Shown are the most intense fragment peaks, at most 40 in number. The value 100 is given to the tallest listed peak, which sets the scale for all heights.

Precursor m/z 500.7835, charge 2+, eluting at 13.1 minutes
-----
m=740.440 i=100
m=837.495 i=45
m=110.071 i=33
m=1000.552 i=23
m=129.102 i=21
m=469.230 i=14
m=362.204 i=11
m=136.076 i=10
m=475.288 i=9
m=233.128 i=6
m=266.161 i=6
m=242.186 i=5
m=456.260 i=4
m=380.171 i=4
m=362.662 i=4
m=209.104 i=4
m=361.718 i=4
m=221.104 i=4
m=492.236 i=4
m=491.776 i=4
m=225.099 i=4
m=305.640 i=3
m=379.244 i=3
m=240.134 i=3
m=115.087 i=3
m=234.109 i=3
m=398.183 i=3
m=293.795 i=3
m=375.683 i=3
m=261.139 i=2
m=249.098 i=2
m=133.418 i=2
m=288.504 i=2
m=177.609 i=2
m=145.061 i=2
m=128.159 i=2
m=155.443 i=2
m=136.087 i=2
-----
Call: YPHKIKSGA
How sure: secure, 99%
Elemental formula: C46H73N13O12; Bond coverage: 7 of 8; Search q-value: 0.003; Organism: Homo sapiens; Order not fixed by the main ion series: S7-G8
Explained peaks: Imm-H (110.071) | Imm-Y (136.076) | internal SG (145.061) | a2 (233.128) | y3 (234.109) | internal KI (242.186) | internal HK (266.161) | y7-H2O 2+ (361.718) | y4 (362.204) | internal HKI (379.244) | b3-H2O (380.171) | b3 (398.183) | b8 2+ (456.260) | y5 (475.288) | precursor-H2O 2+ (491.776) | y7 (740.440) | y8 (837.495) | precursor (1000.552)

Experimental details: The analysed material came from Homo sapiens. The sample: material: primary tumor tissue (colon); clinical group: colorectal adenocarcinoma; extract: HLA class I peptides (W6/32 immunoprecipitation). No protease step here; the peptides were measured undigested. Note that the instrument was Orbitrap Ascend.